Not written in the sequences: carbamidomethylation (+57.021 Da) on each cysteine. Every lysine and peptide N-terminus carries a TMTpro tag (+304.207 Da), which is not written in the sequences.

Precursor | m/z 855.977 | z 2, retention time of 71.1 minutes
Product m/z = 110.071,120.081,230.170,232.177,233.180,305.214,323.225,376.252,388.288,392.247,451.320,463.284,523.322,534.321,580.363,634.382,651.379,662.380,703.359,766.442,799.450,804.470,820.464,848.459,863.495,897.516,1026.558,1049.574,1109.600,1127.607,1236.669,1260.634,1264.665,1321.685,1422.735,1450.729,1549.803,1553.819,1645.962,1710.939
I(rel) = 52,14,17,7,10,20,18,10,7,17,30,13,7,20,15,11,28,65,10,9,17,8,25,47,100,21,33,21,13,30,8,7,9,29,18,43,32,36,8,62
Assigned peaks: 451.320 (y(1)), 580.363 (y(2)), 766.442 (y(3)), 863.495 (y(4)), 1049.574 (y(5)), 392.247 (b(1)), 463.284 (b(2)), 534.321 (b(3)), 662.380 (b(4)), 848.459 (b(5)), 1260.634 (b(8)), 634.382 (a(4)), 820.464 (a(5)), 1710.939 (prec), 305.214 (tag ion)
Proposed peptides:
1. SAAQWPWEK, probability 0.99
Chemical formula: C68[13C]14H121N15[15N]4O20 | Matched intensity: 49% | Source protein: Protein O-glucosyltransferase 1 (Poglut1, G3V9D0) | Residues: 194-202 | Taxon: Rattus norvegicus | Stretches of unproven order: none

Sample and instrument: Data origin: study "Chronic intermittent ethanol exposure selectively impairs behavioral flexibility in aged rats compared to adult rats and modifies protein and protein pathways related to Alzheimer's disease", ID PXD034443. The sample analysed here came from Rattus norvegicus. Conditions of this sample: material: hippocampus; time: aged (70 weeks old at start); tmt mix: ethanol gavage and water gavage rats; fraction: 13. The peptides come from proteins digested with trypsin. MS used: Q Exactive HF.